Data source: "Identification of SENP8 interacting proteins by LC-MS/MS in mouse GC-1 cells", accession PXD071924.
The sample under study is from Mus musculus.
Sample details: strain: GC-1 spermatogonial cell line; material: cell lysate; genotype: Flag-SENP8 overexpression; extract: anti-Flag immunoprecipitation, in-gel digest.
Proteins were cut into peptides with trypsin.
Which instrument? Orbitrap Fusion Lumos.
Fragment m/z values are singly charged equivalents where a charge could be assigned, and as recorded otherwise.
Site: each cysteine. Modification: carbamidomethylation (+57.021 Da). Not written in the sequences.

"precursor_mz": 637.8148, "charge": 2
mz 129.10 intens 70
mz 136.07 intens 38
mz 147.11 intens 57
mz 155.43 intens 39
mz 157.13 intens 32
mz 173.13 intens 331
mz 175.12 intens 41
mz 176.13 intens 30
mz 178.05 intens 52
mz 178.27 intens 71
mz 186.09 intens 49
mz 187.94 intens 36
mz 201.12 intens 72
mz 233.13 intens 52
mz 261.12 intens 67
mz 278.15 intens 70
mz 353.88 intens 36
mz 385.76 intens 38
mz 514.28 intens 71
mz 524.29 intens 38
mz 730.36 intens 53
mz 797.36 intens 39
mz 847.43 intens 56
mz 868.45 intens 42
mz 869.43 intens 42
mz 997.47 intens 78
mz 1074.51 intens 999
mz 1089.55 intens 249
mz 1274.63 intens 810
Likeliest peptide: SIPMRPADEMK, probability 90%
Modifications: none; Explained intensity: 71%; Bonds covered: 4 of 10; Protein: Bromodomain-containing protein 9 (Brd9, Q3UQU0); Protein positions: 463-473; Precursor neutral mass: 1273.615 Da; Residues the ladder does not order: S1-I2, P3-D8
Fragment matches: 147.11 [y1], 278.15 [y2], 1074.51 [y9], 201.12 [b2], 868.45 [b8], 997.47 [b9], 129.10 [y1-H2O], 261.12 [y2-NH3], 173.13 [a2], 1274.63 [parent]